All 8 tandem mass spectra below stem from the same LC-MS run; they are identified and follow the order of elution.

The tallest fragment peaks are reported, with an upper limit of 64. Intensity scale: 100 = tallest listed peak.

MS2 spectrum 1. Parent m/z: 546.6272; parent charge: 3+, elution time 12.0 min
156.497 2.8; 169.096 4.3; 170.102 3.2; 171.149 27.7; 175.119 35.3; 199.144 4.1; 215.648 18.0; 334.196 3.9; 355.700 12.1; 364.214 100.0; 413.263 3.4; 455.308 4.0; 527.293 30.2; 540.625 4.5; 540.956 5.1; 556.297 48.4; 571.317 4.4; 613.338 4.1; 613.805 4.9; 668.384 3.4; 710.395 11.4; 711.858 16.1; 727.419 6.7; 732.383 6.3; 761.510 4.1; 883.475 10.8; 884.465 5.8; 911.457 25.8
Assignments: y1 175.119, y3^2 215.648, y6 727.419, y6^2 364.214, y10^2 556.297, y11^2 613.805, b2 199.144, b5 527.293, b9 911.457, b14^2 732.383, y3-NH3 413.263, y5-NH3 613.338, y6-NH3 710.395, y6-NH3^2 355.700, y13-NH3^2 711.858, a2 171.149, precursor-H2O^3 540.625, precursor-NH3^3 540.956, internal PA 169.096
Best hit: VVGRDPASEPAEVRR, probability 90%
Mods: none
Precursor mass error: -2.9 ppm
Residues the ladder does not order: G3-R4, P6-E9, P10-E12, V13-R14

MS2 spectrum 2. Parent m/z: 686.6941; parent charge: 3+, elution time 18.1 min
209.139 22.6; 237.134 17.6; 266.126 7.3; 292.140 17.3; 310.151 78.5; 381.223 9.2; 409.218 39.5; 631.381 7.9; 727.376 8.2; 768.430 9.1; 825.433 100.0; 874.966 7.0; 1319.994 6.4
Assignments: y5 631.381, y6 768.430, y12^2 727.376, y14^2 825.433, y15^2 874.966, b3 310.151, b4 409.218, b3-H2O 292.140, a4 381.223, internal HV-CO 209.139, internal HV 237.134, internal QH 266.126
Best hit: ATHVPVGEDQKQHLELTR, probability 90%
Mods: none
Precursor mass error: -2.4 ppm
Residues the ladder does not order: A1-H3, P5-V6, G7-Q12, L14-R18

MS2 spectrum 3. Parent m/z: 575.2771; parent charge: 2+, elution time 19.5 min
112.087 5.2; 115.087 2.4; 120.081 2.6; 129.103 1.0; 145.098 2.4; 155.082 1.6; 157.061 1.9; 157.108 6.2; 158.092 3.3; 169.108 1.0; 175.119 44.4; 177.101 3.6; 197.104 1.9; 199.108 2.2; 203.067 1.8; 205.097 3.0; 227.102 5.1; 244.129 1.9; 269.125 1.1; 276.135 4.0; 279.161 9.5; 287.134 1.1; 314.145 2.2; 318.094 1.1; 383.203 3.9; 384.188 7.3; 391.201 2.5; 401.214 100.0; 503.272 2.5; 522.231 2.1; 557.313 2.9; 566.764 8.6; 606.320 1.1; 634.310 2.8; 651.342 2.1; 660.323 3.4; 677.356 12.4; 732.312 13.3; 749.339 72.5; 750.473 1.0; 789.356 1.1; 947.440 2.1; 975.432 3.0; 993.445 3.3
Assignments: y1 175.119, y3 401.214, y7 789.356, y9 993.445, b5 503.272, b6 634.310, b7 749.339, b9 975.432, y1-H2O 157.108, y1-NH3 158.092, y2-NH3 287.134, y3-H2O 383.203, y3-NH3 384.188, b2-NH3 197.104, b7-NH3 732.312, a6 606.320, a9 947.440, precursor-NH3^2 566.764, internal GF-CO 177.101, internal PE-CO 199.108, internal GF 205.097, internal PE 227.102, internal GFA 276.135, imm R-NH3 112.087, imm F 120.081
Best hit: RGFAAMDPER, probability 99%
Mods: none
Precursor mass error: -0.0 ppm
Residues the ladder does not order: G2-F3, P8-E9

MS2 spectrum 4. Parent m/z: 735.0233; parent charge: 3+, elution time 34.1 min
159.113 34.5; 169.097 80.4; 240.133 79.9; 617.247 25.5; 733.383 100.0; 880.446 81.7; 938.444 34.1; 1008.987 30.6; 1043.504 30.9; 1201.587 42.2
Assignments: y7 733.383, y8 880.446, y9 1043.504, y11 1201.587, y19^2 1008.987, b2-H2O 169.097, b3-H2O 240.133, a2 159.113
Best hit: VSAADTEAEKGTYFSAESALR, probability 90%
Mods: none
Precursor mass error: +1.8 ppm
Residues the ladder does not order: V1-S2, A3-K10, G11-T12, S15-R21

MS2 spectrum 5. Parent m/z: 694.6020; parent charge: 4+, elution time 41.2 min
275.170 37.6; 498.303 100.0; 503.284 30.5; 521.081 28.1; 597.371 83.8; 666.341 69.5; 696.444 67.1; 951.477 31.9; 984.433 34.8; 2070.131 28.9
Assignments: y3 275.170, y5 503.284, y6 666.341, y9 951.477, b5 498.303, b6 597.371, b7 696.444
Best hit: KVGNVVVLTGDEHQNYAGDLYLDGAK, probability 90%
Mods: none
Precursor mass error: -3.1 ppm
Residues the ladder does not order: K1-V5, L8-A17, G18-L20, L22-D23, G24-K26

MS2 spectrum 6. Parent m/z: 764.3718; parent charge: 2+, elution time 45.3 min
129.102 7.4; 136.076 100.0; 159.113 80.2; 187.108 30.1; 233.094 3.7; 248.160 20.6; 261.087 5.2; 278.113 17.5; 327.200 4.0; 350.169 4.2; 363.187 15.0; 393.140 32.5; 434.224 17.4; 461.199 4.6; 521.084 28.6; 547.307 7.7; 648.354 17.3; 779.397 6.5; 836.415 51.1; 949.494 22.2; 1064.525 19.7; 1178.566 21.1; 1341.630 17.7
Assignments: y2 248.160, y3 363.187, y4 434.224, y5 547.307, y6 648.354, y7 779.397, y8 836.415, y9 949.494, y10 1064.525, y11 1178.566, y12 1341.630, b2 187.108, b3 350.169, y1-H2O 129.102, a2 159.113, internal MT 233.094, internal YN 278.113, internal YND 393.140, imm Y 136.076
Best hit: SVYNDLGMTLADTK, probability 99%
Mods: none
Precursor mass error: +0.3 ppm
Residues the ladder does not order: S1-V2, T13-K14

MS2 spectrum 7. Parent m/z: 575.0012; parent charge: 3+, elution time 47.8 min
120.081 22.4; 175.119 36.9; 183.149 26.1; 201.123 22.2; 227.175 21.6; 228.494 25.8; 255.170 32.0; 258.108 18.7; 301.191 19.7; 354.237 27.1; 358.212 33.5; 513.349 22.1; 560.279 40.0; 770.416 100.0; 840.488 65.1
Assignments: y1 175.119, y5 560.279, y7 770.416, b8 840.488, internal AEG 258.108
Best hit: RLTLVAEGLPLAQADR, probability 90%
Mods: none
Precursor mass error: +1.7 ppm
Residues the ladder does not order: R1-G8, P10-L11, A12-D15

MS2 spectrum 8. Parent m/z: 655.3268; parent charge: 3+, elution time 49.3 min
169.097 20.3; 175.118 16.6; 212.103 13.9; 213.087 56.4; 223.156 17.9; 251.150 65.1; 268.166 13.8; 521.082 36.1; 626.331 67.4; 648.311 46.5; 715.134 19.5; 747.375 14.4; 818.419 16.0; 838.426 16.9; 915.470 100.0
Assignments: y1 175.118, y5 648.311, y6 747.375, y7 818.419, y8 915.470, b2 251.150, b5 626.331, a2 223.156, internal PA 169.097, internal PN 212.103, internal DP 213.087, internal PAV 268.166
Best hit: HIFLDPNPDPAVSWAER, probability 90%
Mods: none
Precursor mass error: -0.1 ppm
Residues the ladder does not order: H1-I2, F3-D5, P6-D9, S13-E16

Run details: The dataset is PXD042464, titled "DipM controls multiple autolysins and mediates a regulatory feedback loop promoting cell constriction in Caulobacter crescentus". Organism: Caulobacter vibrioides. Conditions of this sample: strain: NA1000 derivative; material: cells; extract: anti-FLAG co-immunoprecipitation after formaldehyde crosslinking. The protein sample was treated with trypsin for digestion. The instrument was Q Exactive Plus, and the fragmentation method was HCD.